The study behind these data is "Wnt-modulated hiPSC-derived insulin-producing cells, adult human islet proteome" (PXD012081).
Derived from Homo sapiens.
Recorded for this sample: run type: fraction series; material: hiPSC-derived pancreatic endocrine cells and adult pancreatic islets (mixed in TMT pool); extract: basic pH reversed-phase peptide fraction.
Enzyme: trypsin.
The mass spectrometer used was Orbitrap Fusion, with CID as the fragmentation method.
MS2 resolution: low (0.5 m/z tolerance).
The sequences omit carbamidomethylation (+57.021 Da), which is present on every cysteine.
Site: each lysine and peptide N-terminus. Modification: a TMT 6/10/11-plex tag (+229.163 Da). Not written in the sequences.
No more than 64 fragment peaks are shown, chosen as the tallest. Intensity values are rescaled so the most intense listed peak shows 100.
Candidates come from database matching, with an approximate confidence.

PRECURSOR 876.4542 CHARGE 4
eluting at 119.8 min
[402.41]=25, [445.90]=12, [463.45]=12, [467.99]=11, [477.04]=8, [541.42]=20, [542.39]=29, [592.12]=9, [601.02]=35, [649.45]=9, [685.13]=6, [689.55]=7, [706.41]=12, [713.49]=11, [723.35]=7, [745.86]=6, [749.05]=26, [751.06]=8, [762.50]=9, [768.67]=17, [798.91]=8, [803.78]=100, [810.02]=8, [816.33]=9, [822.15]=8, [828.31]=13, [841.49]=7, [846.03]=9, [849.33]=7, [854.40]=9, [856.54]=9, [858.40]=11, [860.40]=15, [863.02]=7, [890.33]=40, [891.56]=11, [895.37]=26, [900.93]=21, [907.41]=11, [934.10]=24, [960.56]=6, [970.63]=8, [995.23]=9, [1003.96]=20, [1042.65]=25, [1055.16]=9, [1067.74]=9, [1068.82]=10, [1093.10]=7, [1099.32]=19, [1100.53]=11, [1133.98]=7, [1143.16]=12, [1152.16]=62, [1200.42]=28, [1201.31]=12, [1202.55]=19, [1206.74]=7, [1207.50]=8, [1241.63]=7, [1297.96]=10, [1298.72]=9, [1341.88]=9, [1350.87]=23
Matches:
- AGLAPETTETPAGASETAQATDLSLSPGGESK (99%)
Modified residues: only the fixed ones | Elemental formula: C142[13C]8H246N36[15N]2O57 | Calculated monoisotopic mass: 3501.7728 Da | From protein: Proline-rich transmembrane protein 2 (PRRT2, Q7Z6L0) | Species: Homo sapiens | Observed mass: 3501.788 Da
Peak identities: y6²⁺ at 402.41, y7²⁺ at 445.90, y2 at 463.45, b4 at 542.39, b10²⁺ at 601.02, y4 at 649.45, b12²⁺ at 685.13, y5-NH3 at 689.55, y5 at 706.41, y13²⁺ at 745.86, b6 at 768.67, y6 at 803.78, y14²⁺ at 810.02, a7 at 841.49, y7 at 890.33, b17²⁺ at 907.41, b18-H2O²⁺ at 934.10, y17²⁺ at 960.56, b8 at 970.63, y18²⁺ at 1003.96, b20²⁺ at 1042.65, b21²⁺ at 1093.10, y22²⁺ at 1152.16, y23²⁺ at 1202.55, b23²⁺ at 1207.50, b24-H2O²⁺ at 1241.63, b26-H2O²⁺ at 1341.88, b26²⁺ or b12-H2O at 1350.87